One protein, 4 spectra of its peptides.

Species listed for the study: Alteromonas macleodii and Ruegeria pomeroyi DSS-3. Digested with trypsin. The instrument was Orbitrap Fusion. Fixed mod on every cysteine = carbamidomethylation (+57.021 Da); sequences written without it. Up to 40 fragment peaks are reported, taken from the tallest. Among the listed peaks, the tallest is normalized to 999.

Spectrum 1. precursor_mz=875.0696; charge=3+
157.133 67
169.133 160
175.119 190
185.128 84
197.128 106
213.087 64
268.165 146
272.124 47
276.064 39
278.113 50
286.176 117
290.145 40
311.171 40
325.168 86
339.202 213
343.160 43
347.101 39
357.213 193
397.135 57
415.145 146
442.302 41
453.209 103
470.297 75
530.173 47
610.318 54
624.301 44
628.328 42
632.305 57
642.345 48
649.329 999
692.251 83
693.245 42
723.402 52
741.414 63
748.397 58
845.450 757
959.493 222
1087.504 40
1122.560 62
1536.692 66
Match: ALTAIGDVACDPDSDYNPVPVYDR 99%
Labelled peaks:
175.12,y1 +R
290.15,y2 +D
453.21,y3 +Y
649.33,y5 +PV
325.17,y5(2+)
748.40,y6 +V
845.45,y7 +P
959.49,y8 +N
1122.56,y9 +Y
1536.69,y13
185.13,b2 +AL
286.18,b3 +T
357.21,b4 +A
470.30,b5 +I
642.35,b7 +GD
741.41,b8 +V
1087.50,b11 +ACD
632.31,y5-NH3
268.17,b3-H2O
339.20,b4-H2O
723.40,b8-H2O
157.13,a2
442.30,a5
169.13,internal-PV-CO
197.13,internal-PV
213.09,internal-DP
272.12,internal-GDV
276.06,internal-CD
278.11,internal-YN
311.17,internal-NPV
343.16,internal-GDVA
347.10,internal-ACD
415.15,internal-DPDS
692.25,internal-PDSDYN

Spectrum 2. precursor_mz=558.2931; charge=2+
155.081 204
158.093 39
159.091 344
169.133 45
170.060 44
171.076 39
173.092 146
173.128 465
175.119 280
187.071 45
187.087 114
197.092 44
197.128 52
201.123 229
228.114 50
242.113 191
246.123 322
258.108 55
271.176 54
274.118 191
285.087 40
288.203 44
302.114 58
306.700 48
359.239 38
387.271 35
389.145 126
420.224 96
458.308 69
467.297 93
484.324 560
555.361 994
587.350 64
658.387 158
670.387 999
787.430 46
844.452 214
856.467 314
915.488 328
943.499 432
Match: ATSWDAPVLR 99%
Labelled peaks:
175.12,y1 +R
288.20,y2 +L
387.27,y3 +V
484.32,y4 +P
555.36,y5 +A
670.39,y6 +D
856.47,y7 +W
943.50,y8 +S
173.09,b2 +AT
158.09,y1-NH3
271.18,y2-NH3
467.30,y4-NH3
420.22,y7-NH3(2+)
155.08,b2-H2O
242.11,b3-H2O
169.13,internal-PV-CO
187.07,internal-DA
197.13,internal-PV
246.12,internal-SW-CO
274.12,internal-SW
302.11,internal-WD
389.15,internal-SWD
159.09,immonium W

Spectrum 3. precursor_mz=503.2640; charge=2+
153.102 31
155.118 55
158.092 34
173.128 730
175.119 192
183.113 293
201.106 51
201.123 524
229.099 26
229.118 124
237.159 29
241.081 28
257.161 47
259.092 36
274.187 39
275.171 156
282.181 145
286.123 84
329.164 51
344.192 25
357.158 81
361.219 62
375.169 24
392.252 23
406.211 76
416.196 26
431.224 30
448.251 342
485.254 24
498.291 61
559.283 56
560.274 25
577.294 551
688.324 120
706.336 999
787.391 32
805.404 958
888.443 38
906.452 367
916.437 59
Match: VTVEESSVR 99%
Labelled peaks:
175.12,y1 +R
274.19,y2 +V
361.22,y3 +S
448.25,y4 +S
577.29,y5 +E
706.34,y6 +E
805.40,y7 +V
906.45,y8 +T
201.12,b2 +VT
158.09,y1-NH3
257.16,y2-NH3
344.19,y3-NH3
431.22,y4-NH3
559.28,y5-H2O
688.32,y6-H2O
787.39,y7-H2O
888.44,y8-H2O
183.11,b2-H2O
282.18,b3-H2O
173.13,a2
229.12,internal-VE
241.08,internal-EE-H2O
259.09,internal-EE

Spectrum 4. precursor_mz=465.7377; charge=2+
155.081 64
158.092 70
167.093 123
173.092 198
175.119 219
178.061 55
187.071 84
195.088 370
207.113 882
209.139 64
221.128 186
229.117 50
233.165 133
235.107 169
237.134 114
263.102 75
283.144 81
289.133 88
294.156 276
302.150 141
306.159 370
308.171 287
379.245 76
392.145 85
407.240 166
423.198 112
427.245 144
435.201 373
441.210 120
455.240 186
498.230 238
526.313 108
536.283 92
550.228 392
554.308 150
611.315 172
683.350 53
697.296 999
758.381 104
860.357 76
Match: ATFLGHVEG 99%
Labelled peaks:
441.21,y4
498.23,y5 +G
611.32,y6 +L
306.16,y6(2+)
758.38,y7 +F
173.09,b2 +AT
187.07,y2-H2O
423.20,y4-H2O
155.08,b2-H2O
302.15,b3-H2O
294.16,internal-GHV
308.17,internal-LGH
407.24,internal-LGHV
455.24,internal-FLGH
Likely co-fragmented peptide: AYFDEMR (2+), giving y1 175.12, b2 235.11, y3 435.20, y4 550.23, y5 697.30, y6 860.36

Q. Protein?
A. Saccharopine dehydrogenase [NAD(+), L-lysine-forming] (lkr, Q5LNA5, Ruegeria pomeroyi).

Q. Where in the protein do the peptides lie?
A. VTVEESSVR (34-42), ALTAIGDVACDPDSDYNPVPVYDR (258-281), ATSWDAPVLR (282-291), ATFLGHVEG (342-350).

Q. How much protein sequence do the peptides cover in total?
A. Sequence coverage: 52/350 residues, 15%.